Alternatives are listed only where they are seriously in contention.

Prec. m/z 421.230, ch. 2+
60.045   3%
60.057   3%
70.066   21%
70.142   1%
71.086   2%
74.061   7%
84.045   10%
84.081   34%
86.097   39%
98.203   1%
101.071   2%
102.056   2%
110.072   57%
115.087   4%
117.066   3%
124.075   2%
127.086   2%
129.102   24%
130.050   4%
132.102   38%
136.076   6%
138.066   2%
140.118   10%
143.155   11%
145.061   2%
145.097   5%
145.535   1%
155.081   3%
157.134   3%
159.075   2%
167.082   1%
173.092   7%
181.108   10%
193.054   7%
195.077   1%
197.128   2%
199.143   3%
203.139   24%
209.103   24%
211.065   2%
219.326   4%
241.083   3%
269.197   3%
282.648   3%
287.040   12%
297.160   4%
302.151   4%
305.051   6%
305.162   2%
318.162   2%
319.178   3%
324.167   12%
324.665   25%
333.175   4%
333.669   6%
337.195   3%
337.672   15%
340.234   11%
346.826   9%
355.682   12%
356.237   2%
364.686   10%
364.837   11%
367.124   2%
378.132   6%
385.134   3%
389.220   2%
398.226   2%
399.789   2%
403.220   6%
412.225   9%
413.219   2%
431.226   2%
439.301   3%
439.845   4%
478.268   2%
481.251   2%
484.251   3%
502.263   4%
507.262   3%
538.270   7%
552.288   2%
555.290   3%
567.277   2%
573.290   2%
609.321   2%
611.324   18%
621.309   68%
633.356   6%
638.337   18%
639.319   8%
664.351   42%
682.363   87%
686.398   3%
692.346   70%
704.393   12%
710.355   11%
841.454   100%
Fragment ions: y1 +L = 132.102 | y2 +A = 203.139 | y7 = 633.356 | y8 +A = 704.393 | b2 +HA = 209.103 | b3 +K = 337.195 | b5 +SG = 481.251 | b6 +G = 538.270 | b7 +T = 639.319 | b8 +A = 710.355 | b8++ = 355.682 | b7-H2O = 621.309 | b8-H2O = 692.346 | a2 = 181.108 | a7 = 611.324 | a8 = 682.363 | p-H2O++ = 412.225 | p = 841.454 | S immonium = 60.045 | T immonium = 74.061 | K-NH3 immonium = 84.081 | L/I immonium = 86.097 | H immonium = 110.072
Putative IDs:
- HAKSGGTAL - near certain
Mods: none
Chemical formula: C35H60N12O12
Monoisotopic mass: 840.4454 Da
Matched intensity: 61%
Backbone bonds with an ion: 7 of 8
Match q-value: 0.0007
Protein: Protein phosphatase 1 regulatory subunit 12A (PPP1R12A, O14974)
Neutral mass: 840.445 Da
Order not fixed by the main ion series: S4-G5

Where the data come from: The analysed material came from Homo sapiens. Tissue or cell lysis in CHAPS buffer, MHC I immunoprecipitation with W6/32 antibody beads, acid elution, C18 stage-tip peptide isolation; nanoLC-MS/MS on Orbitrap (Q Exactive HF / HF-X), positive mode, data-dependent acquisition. The samples were not digested with a protease.